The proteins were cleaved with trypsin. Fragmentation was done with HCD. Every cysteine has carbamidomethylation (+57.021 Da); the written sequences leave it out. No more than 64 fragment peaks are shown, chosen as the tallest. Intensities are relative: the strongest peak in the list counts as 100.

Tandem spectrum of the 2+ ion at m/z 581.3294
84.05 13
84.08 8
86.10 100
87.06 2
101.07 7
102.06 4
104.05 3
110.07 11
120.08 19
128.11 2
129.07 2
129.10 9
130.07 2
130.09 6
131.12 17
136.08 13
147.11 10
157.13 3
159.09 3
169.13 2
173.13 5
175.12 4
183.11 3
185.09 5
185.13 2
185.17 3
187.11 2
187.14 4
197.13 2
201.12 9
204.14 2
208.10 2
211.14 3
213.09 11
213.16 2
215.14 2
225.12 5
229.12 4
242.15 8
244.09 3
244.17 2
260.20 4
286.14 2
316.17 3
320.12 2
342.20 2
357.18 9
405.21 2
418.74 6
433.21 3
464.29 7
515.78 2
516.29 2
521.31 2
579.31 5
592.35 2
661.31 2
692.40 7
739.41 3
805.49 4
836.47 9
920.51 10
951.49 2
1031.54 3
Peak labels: 147.11 = y1 +K | 260.20 = y2 +I | 464.29 = y4 +GF | 579.31 = y5 +D | 692.40 = y6 +L | 805.49 = y7 +I | 920.51 = y8 +D | 242.15 = b2 +LQ | 357.18 = b3 +D | 129.10 = y1-H2O | 130.09 = y1-NH3 | 1031.54 = y9-NH3 | 515.78 = y9-H2O 2+ | 225.12 = b2-NH3 | 201.12 = internal DI-CO | 229.12 = internal DI | 244.09 = internal QD | 286.14 = internal LDG | 320.12 = internal DGF | 342.20 = internal DIL | 433.21 = internal LDGF | 84.05 = imm Q-NH3 | 84.08 = imm K-NH3 | 86.10 = imm L/I | 101.07 = imm Q | 120.08 = imm F | 516.29 = y9-H2O 2+ M+1
Proposed sequence: LQDILDGFIK, 99%
Mods: none
Theoretical neutral mass: 1160.6441 Da
Precursor mass error: +0.1 ppm
Backbone bonds with an ion: 7 of 9
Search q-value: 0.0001
Neutral mass: 1160.644 Da
Residues the ladder does not order: L1-Q2, G7-F8